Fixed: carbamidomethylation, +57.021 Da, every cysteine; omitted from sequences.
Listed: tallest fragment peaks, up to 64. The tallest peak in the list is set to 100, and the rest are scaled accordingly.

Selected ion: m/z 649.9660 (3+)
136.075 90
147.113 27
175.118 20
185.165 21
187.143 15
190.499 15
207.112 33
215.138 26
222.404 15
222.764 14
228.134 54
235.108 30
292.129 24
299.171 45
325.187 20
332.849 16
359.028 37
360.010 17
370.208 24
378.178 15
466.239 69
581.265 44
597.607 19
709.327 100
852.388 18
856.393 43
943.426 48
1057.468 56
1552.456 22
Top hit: INAAYQTENSFQDAGYR - almost certain
Mods: none
Formula: C84H122N24O30
Theoretical neutral mass: 1946.8759 Da
Intensity explained: 71%
Bond coverage: 10 of 16
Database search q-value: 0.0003
Order taken from the database: I1-N2, Y5-E8, A14-Y16
Assigned peaks:
175.118  y1 +R
466.239  y4 +AGY
581.265  y5 +D
709.327  y6 +Q
856.393  y7 +F
943.426  y8 +S
1057.468  y9 +N
228.134  b2 +IN
299.171  b3 +A
370.208  b4 +A
378.178  y3-NH3
207.112  int. AY-CO
235.108  int. AY
292.129  int. YQ
136.075  imm. Y

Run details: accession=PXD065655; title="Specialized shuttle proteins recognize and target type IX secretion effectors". organism=Flavobacterium johnsoniae. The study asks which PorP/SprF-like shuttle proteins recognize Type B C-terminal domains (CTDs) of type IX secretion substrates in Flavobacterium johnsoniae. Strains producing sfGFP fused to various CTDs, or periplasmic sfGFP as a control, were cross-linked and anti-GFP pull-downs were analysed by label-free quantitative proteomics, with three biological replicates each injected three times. Experimental condition: strain: CJ1827 (streptomycin-resistant derivative of ATCC 17061); material: cell lysate; medium: Casitone Yeast Extract (CYE); extract: anti-GFP co-immunoprecipitation after DSSO cross-linking. Protease for the digest: trypsin. Which instrument? Q Exactive Plus. Processing: isotope clusters collapsed and converted to charge 1; other peaks left as measured.